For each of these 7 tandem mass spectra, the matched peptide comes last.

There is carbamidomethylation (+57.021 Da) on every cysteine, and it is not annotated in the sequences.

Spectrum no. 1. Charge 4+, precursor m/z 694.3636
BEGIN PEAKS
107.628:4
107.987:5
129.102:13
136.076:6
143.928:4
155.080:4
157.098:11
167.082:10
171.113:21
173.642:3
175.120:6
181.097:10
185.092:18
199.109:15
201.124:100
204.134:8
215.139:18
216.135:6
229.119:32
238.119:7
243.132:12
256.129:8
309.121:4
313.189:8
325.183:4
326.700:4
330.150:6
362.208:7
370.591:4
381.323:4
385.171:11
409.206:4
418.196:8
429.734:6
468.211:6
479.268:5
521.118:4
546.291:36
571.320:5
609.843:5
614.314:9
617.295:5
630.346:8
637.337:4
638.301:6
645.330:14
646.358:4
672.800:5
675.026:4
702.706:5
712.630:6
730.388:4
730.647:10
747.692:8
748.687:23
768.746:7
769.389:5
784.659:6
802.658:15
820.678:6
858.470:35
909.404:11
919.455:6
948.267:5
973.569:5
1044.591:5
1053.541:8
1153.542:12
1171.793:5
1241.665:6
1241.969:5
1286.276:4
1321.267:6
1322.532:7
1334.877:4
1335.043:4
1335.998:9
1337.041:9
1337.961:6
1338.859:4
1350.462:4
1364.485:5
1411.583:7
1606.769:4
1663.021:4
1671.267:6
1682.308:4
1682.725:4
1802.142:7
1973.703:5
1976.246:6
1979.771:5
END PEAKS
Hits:
* DIIEPTPSAETKPSYTSVPSKPSGTGK [good, 90%]
Modified residues: none
Cleavages seen: 7 of 26
Source protein: Coatomer subunit delta (MGAL_10B042941, A0A8B6E248)
Stretches of unproven order: D1-I2, I3-T6, P7-S17, P19-K21, P22-S23, G24-T25, G26-K27
Ion assignments: 201.124 [a2], 546.291 [y6], 858.470 [y9], 229.119 [b2], 129.102 [y1-H2O], 385.171 [int PSAE], 614.314 [int PSAETK], 1053.541 [y21 2+], 256.129 [int PSA], 313.189 [int KPS], 204.134 [y2], 362.208 [y4], 238.119 [int PSA-H2O], 429.734 [y9 2+], 136.076 [imm Y], 702.706 [y21 3+], 479.268 [y10 2+]

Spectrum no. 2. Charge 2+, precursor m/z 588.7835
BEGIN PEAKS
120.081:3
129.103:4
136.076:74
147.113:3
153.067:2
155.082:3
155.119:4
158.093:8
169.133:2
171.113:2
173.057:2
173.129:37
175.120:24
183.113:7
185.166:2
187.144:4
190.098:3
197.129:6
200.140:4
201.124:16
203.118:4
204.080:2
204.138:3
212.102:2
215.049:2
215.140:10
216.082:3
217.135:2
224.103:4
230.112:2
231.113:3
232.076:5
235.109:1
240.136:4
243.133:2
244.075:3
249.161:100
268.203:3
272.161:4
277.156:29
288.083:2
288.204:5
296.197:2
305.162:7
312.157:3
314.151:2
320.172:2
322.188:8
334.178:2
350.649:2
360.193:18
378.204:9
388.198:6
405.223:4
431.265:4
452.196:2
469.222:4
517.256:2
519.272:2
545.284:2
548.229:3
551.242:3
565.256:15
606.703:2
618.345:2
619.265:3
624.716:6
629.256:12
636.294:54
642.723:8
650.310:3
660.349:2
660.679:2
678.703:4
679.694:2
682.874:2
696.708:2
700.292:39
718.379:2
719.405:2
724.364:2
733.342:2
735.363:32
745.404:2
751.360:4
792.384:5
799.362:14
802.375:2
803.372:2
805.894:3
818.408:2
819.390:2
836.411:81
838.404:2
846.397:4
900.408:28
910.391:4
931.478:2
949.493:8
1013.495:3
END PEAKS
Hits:
* YLTVACM[Oxidation]FR [firm, 99%]
Modified residues: oxidation on M7
Cleavages seen: 8 of 8
Stretches of unproven order: none
Ion assignments: 249.161 [a2], 836.411 [y7-CH4SO], 136.076 [imm Y], 636.294 [y5-CH4SO], 700.292 [y5], 173.129 [int TV-CO], 735.363 [y6-CH4SO], 277.156 [b2], 900.408 [y7], 175.120 [y1], 360.193 [b3-H2O], 201.124 [int TV], 565.256 [y4-CH4SO], 799.362 [y6], 629.256 [y4], 215.140 [int LT], 378.204 [b3], 949.493 [y8-CH4SO], 322.188 [y2], 158.093 [y1-NH3], 183.113 [int TV-H2O], 305.162 [y2-NH3], 197.129 [int LT-H2O], 232.076 [int AC], 187.144 [int LT-CO], 469.222 [y3], 272.161 [int TVA], 405.223 [y3-CH4SO], 1013.495 [y8], 120.081 [imm F], 171.113 [int VA], 204.080 [int AC-CO], 350.649 [y5 2+], 452.196 [y3-NH3]

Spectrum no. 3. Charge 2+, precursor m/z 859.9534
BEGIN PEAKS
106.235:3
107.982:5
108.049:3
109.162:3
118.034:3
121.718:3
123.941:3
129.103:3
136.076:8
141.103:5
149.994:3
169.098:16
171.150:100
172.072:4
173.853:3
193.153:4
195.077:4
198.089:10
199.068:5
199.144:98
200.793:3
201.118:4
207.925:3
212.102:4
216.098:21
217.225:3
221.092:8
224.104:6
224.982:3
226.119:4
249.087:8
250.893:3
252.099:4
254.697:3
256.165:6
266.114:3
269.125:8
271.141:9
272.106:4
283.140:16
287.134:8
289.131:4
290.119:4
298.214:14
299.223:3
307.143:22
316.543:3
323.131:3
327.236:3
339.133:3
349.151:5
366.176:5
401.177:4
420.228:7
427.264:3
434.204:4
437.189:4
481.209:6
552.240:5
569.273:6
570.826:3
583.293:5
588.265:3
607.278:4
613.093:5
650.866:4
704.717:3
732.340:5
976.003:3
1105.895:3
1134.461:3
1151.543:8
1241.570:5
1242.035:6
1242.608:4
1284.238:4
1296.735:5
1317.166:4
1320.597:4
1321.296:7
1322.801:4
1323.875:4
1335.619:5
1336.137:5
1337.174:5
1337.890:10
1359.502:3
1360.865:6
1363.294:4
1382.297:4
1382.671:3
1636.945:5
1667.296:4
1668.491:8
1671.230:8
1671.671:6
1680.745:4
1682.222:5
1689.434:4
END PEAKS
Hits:
* VVVVGNPANTNAYICK [good, 90%]
Modified residues: only the fixed ones
Cleavages seen: 6 of 15
Source protein: Malate dehydrogenase (MGAL_10B049307, Q3S892)
Stretches of unproven order: V4-N6, P7-A12, C15-K16
Ion assignments: 171.150 [a2], 199.144 [b2], 307.143 [y2], 283.140 [int NPA], 298.214 [b3], 271.141 [int VGN], 287.134 [int ANT], 136.076 [imm Y], 1151.543 [y10], 269.125 [int GNP], 420.228 [y3], 256.165 [int VVG], 583.293 [y4], 349.151 [int NAY], 437.189 [int YIC], 290.119 [y2-NH3], 289.131 [y2-H2O], 401.177 [int ANTN], 129.103 [y1-H2O]

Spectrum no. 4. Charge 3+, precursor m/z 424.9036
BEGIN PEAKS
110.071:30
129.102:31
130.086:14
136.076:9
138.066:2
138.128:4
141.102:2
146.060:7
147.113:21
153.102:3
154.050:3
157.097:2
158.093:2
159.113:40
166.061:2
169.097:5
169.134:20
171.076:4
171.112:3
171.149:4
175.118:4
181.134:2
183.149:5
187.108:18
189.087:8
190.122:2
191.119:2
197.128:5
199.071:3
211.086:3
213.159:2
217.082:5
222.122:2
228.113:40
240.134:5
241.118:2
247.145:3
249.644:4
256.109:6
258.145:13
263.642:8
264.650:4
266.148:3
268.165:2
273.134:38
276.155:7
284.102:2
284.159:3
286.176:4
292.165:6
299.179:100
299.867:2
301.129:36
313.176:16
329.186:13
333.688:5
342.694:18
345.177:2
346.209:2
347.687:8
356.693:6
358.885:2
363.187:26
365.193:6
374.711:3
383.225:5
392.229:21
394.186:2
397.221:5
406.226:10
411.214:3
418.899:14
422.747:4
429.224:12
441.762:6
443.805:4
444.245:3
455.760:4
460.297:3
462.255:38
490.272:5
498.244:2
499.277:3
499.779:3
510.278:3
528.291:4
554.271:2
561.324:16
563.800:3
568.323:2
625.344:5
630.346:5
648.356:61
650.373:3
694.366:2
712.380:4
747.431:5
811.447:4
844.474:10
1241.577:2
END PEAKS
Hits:
* HYKPVSVVSEK [firm, 99%]
Modified residues: none
Cleavages seen: 10 of 10
Source protein: Actin-modulator (MGAL_10B082711, A0A8B6HGI4)
Stretches of unproven order: none
Ion assignments: 648.356 [y6], 159.113 [int VS-CO], 273.134 [a2], 462.255 [y4], 301.129 [b2], 129.102 [y1-H2O], 110.071 [imm H], 363.187 [y3], 147.113 [y1], 169.134 [int PV-CO], 187.108 [int VS], 313.176 [b5 2+], 561.324 [y5], 130.086 [y1-NH3], 418.899 [precursor-H2O 3+], 258.145 [y2-H2O], 429.224 [b3], 844.474 [y8], 406.226 [b7 2+], 136.076 [imm Y], 347.687 [b6-H2O 2+], 189.087 [int SE-CO], 263.642 [b4 2+], 276.155 [y2], 356.693 [b6 2+], 292.165 [int YK], 625.344 [b5], 747.431 [y7], 217.082 [int SE], 490.272 [b9-H2O 2+], 197.128 [int PV], 169.097 [int VS-H2O], 630.346 [y6-H2O], 397.221 [b7-H2O 2+], 455.760 [b8 2+], 286.176 [int VSV], 712.380 [b6], 811.447 [b7], 199.071 [int SE-H2O], 411.214 [b3-H2O], 284.159 [int PVS], 444.245 [y4-H2O], 563.800 [b10 2+], 499.779 [b9 2+ 13C], 266.148 [int PVS-H2O], 499.277 [b9 2+], 568.323 [y10 2+], 268.165 [int VSV-H2O], 694.366 [b6-H2O], 345.177 [y3-H2O]

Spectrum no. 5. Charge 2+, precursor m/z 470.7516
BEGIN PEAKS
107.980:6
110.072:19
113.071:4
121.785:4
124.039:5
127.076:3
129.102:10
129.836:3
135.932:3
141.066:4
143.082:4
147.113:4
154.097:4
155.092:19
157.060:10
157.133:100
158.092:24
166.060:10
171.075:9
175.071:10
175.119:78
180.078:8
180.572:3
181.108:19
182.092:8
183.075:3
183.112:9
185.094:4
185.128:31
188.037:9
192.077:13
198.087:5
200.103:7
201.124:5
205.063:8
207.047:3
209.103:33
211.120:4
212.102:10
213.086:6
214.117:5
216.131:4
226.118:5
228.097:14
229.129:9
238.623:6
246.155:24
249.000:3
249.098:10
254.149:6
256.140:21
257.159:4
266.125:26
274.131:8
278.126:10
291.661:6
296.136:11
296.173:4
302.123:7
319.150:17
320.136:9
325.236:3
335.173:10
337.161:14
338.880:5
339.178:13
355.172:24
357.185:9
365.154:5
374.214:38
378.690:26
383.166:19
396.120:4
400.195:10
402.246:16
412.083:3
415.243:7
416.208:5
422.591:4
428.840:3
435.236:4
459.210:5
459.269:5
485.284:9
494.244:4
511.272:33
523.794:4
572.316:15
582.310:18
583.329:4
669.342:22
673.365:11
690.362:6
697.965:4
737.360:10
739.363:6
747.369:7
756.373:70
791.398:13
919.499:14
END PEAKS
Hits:
* ALSSAHQAR [firm, 99%]
Modified residues: none
Cleavages seen: 8 of 8
Stretches of unproven order: none
Ion assignments: 157.133 [a2], 175.119 [y1], 756.373 [y7], 374.214 [y3], 209.103 [int AH], 511.272 [y4], 185.128 [b2], 378.690 [y7 2+], 266.125 [int HQ], 158.092 [y1-NH3], 246.155 [y2], 669.342 [y6], 256.140 [y4 2+], 110.072 [imm H], 181.108 [int AH-CO], 383.166 [int SSAH], 582.310 [y5], 337.161 [int AHQ], 296.136 [int SAH], 175.071 [int SS], 335.173 [y6 2+], 157.060 [int SS-H2O], 278.126 [int SAH-H2O], 357.185 [y3-NH3], 229.129 [y2-NH3], 183.112 [int LS-H2O], 200.103 [int QA], 254.149 [b3-H2O], 291.661 [y5 2+], 201.124 [int LS], 435.236 [y8 2+], 494.244 [y4-NH3]

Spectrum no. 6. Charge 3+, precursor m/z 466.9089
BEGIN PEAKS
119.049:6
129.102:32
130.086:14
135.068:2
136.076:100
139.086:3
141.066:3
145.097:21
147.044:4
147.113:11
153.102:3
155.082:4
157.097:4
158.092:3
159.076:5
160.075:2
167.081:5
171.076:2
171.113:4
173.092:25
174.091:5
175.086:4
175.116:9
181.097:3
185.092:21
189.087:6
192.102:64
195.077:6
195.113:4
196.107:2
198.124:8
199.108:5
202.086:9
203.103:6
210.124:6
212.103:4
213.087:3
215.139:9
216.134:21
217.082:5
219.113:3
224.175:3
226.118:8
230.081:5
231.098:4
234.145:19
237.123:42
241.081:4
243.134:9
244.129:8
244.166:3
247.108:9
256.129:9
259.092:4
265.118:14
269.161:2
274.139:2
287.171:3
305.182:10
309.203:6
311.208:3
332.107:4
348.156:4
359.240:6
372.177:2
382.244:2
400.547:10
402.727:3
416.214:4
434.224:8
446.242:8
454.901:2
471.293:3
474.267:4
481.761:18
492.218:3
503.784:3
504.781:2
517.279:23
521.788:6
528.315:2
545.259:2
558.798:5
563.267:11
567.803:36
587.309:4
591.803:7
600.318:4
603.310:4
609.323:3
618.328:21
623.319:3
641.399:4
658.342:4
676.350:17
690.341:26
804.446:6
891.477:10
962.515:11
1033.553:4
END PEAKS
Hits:
* YTTAASKLEEASK [firm, 99%]
Modified residues: none
Cleavages seen: 12 of 12
Stretches of unproven order: none
Ion assignments: 136.076 [imm Y], 237.123 [a2], 567.803 [y11 2+], 129.102 [y1-H2O], 173.092 [int TA], 517.279 [y10 2+], 216.134 [y2-H2O], 618.328 [y12 2+], 145.097 [int TA-CO], 185.092 [int TT-H2O], 234.145 [y2], 481.761 [y9 2+], 676.350 [y6], 265.118 [b2], 130.086 [y1-NH3], 147.113 [y1], 962.515 [y9], 563.267 [y5], 891.477 [y8], 305.182 [y3], 215.139 [int LE-CO], 243.134 [int LE], 256.129 [int TTA-H2O], 247.108 [b2-H2O], 434.224 [y4], 244.129 [int TAA], 226.118 [int TAA-H2O], 446.242 [y8 2+], 203.103 [int TT], 804.446 [y7], 159.076 [int AS], 558.798 [y11-H2O 2+], 231.098 [int EE-CO], 1033.553 [y10], 155.082 [int TA-H2O], 259.092 [int EE], 416.214 [y4-H2O], 348.156 [b3-H2O], 658.342 [y6-H2O], 241.081 [int EE-H2O], 287.171 [y3-H2O], 141.066 [int AS-H2O], 609.323 [y12-H2O 2+], 402.727 [y7 2+], 545.259 [y5-H2O], 274.139 [int TTA], 372.177 [int LEE]

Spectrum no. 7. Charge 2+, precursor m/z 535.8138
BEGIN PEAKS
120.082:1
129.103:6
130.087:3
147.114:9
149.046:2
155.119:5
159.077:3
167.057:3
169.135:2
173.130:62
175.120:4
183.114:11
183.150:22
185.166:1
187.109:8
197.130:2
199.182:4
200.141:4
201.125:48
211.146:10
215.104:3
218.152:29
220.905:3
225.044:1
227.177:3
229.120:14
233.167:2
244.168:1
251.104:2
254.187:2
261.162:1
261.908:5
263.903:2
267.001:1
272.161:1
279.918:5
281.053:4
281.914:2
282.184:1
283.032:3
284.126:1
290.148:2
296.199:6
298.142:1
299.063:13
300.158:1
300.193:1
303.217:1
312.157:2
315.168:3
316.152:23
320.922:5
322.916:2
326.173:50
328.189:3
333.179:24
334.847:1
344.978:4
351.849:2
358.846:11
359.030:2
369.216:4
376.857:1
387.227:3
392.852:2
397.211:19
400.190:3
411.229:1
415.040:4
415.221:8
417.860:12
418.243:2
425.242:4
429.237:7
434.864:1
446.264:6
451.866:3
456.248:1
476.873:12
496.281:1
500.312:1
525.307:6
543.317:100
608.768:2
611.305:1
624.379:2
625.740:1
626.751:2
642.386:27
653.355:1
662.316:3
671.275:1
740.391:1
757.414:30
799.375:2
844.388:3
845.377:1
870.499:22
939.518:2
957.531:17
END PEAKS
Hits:
* LSLDVPLDAK [firm, 99%]
Modified residues: none
Cleavages seen: 9 of 9
Stretches of unproven order: none
Ion assignments: 543.317 [y5], 173.130 [a2], 326.173 [int PLD], 201.125 [b2], 757.414 [y7], 218.152 [y2], 642.386 [y6], 333.179 [y3], 316.152 [y3-NH3], 183.150 [int PL-CO], 870.499 [y8], 397.211 [int PLDA], 957.531 [y9], 229.120 [int LD], 183.114 [b2-H2O], 211.146 [int PL], 147.114 [y1], 187.109 [int DV-CO], 415.221 [int SLDV], 429.237 [b4], 525.307 [y5-H2O], 296.199 [b3-H2O], 129.103 [y1-H2O], 446.264 [y4], 425.242 [int LDVP], 200.141 [y2-H2O], 315.168 [y3-H2O], 130.087 [y1-NH3], 215.104 [int DV], 328.189 [int LDV], 197.130 [int VP], 939.518 [y9-H2O], 312.157 [int DVP], 624.379 [y6-H2O], 169.135 [int VP-CO], 411.229 [b4-H2O], 740.391 [y7-NH3], 272.161 [y5 2+], 300.158 [int LDA]

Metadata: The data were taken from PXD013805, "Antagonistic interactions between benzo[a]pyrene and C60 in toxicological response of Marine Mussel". Sample species: Mytilus galloprovincialis. Sample details: material: digestive gland. The peptides come from proteins digested with trypsin. Mass spectrometer used: LTQ Orbitrap Velos.